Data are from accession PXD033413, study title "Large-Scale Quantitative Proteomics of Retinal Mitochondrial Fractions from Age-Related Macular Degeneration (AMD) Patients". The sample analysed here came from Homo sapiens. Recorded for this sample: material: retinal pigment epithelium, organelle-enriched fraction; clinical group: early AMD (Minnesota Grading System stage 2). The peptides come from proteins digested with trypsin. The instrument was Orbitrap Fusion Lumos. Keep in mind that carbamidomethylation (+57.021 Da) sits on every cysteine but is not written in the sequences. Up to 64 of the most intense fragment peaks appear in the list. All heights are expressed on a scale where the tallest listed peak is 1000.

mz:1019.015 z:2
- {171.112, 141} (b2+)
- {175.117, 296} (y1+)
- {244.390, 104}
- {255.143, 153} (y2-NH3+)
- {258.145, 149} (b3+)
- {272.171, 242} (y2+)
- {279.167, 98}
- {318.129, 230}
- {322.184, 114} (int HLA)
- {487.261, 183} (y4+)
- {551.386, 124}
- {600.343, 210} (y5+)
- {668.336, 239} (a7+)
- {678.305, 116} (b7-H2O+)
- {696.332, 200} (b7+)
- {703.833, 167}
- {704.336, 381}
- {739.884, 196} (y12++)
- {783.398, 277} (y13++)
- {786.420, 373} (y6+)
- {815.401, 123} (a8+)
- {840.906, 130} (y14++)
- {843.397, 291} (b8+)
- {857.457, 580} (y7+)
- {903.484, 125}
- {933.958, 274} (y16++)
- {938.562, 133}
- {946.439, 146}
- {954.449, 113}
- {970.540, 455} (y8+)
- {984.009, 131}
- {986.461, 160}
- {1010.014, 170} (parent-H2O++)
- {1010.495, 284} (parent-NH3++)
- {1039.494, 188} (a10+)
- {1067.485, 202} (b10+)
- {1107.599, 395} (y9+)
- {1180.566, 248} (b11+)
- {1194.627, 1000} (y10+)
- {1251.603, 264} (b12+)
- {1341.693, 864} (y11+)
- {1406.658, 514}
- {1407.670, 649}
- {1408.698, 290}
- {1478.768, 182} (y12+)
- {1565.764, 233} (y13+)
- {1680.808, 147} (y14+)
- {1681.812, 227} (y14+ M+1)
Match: AVSVDSHFSHLAWINTPR
Certainty: very high
Monoisotopic mass: 2036.0228 Da; Intensity explained: 73%; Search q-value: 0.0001; Protein's organism: Homo sapiens; Measured neutral mass: 2036.015 Da